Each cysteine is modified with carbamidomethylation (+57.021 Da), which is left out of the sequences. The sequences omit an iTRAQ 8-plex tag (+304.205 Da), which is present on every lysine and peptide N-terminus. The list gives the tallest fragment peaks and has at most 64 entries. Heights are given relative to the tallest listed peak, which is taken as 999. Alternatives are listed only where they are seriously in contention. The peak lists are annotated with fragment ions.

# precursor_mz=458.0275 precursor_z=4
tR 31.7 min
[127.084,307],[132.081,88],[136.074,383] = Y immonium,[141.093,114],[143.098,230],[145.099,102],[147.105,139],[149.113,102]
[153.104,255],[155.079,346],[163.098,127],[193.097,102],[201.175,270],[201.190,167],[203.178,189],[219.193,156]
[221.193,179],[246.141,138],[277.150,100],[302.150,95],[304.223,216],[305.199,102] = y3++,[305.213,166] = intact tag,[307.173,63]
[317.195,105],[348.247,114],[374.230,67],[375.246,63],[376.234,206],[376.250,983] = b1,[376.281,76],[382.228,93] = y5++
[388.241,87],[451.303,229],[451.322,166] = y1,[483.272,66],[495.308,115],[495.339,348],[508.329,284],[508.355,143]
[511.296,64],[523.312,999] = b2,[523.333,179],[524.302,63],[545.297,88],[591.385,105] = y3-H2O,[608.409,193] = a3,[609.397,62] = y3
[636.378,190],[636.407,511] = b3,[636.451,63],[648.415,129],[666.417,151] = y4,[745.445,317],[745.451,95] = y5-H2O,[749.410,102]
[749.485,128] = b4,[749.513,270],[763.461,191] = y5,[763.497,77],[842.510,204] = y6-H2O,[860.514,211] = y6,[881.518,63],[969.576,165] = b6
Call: AFLLYGPPGTGK
Certainty: near certain, 99%
Chemical formula: C73[13C]14H137N19[15N]2O21; Calculated mass: 1828.0708 Da; Mass error: +5.5 ppm; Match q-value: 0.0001; Precursor neutral mass: 1828.081 Da

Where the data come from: The sample was obtained from Arachis hypogaea. Sample details: run type: fraction series; material: shell; extract: high-pH reversed-phase peptide fraction; itraq channels: mixed treatment conditions. Protein cleavage by trypsin. Mass spectrometer: TripleTOF 5600.